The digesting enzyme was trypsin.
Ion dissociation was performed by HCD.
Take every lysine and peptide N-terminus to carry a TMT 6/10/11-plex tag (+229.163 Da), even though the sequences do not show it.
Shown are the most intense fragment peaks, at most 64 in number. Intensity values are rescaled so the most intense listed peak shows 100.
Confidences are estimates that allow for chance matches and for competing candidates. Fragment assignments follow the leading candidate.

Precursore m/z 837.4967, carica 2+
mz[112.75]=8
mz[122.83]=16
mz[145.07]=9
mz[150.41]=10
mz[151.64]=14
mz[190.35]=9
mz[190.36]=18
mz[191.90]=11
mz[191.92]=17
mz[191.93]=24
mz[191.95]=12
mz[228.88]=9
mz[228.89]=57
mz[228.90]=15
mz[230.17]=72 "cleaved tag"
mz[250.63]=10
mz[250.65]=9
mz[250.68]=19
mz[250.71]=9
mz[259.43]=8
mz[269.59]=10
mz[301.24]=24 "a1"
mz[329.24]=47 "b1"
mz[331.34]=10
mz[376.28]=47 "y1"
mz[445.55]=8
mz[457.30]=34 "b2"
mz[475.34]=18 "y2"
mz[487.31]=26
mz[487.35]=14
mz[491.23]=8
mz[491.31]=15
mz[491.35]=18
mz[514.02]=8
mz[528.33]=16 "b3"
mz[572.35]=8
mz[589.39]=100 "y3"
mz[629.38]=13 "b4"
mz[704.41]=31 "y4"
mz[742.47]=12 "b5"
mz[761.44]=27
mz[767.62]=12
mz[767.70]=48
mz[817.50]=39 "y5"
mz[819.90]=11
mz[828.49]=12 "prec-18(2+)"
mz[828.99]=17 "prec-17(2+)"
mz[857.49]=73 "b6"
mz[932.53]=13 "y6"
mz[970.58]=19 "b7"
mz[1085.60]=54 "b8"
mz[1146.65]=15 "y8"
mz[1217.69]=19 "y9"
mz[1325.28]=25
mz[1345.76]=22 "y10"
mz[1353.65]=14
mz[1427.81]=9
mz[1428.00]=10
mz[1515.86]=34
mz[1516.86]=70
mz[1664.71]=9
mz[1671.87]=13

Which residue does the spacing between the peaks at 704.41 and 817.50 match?
The observed gap, 113.09, agrees with the residue mass of leucine or isoleucine (L/I), 113.08.

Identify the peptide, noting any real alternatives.
VQATLDLN(deam)NVK
ID confidence: very strong, 99%

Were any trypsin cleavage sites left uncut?
None present.

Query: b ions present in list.
b1, b2, b3, b4, b5, b6, b7 and b8.

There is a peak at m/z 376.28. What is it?
At m/z 376.28: y1, corresponding to the last residue (K), charge 1+.